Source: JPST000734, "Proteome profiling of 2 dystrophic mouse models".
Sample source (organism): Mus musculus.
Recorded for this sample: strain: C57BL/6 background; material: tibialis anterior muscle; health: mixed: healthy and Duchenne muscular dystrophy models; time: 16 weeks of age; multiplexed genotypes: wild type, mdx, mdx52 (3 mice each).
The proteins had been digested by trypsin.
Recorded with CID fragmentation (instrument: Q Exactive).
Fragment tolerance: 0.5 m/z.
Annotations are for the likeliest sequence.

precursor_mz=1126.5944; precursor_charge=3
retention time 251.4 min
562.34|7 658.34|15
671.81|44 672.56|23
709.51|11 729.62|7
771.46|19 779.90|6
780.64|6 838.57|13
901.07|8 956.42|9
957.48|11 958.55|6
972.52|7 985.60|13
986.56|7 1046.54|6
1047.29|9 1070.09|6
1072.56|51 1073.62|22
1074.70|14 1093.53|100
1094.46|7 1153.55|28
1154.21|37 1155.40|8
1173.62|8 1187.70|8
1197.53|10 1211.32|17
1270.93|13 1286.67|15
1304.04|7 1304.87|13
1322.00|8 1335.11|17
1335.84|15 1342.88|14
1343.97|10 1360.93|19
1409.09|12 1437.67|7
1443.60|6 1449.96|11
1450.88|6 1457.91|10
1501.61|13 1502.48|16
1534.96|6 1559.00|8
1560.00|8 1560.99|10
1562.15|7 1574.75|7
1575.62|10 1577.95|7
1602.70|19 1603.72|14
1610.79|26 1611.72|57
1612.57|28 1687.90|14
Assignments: 562.34: y3, 658.34: b3, 671.81: y7^2, 709.51: y4, 729.62: y8^2, 771.46: b4, 779.90: y9^2, 838.57: y5, 901.07: y11^2, 957.48: b5, 958.55: b5 M+1, 985.60: y6, 986.56: y6 M+1, 1046.54: y13^2, 1072.56: b6, 1073.62: b6 M+1, 1153.55: y15^2, 1173.62: b7, 1197.53: b15^2, 1211.32: y16^2, 1270.93: b16^2, 1286.67: b8, 1304.04: y17^2, 1335.11: b17^2, 1342.88: y7, 1343.97: y7 M+1, 1360.93: y18^2, 1409.09: b18^2, 1457.91: y8, 1501.61: b20^2, 1559.00: y9, 1560.00: y9 M+1, 1577.95: b10, 1687.90: y10
Peptide candidates: {"[+229.1629]-AK[+100.0160]ELWDTLYQLETDK[+229.1629]FEFGEK[+229.1629]": "90%"}
Mods: a TMT 6/10/11-plex tag on the N-terminus, succinylation on K2, a TMT 6/10/11-plex tag on K15 and a TMT 6/10/11-plex tag on K21; Precursor mass error: -2.2 ppm; Backbone bonds with an ion: 16 of 20; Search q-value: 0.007; Species: Mus musculus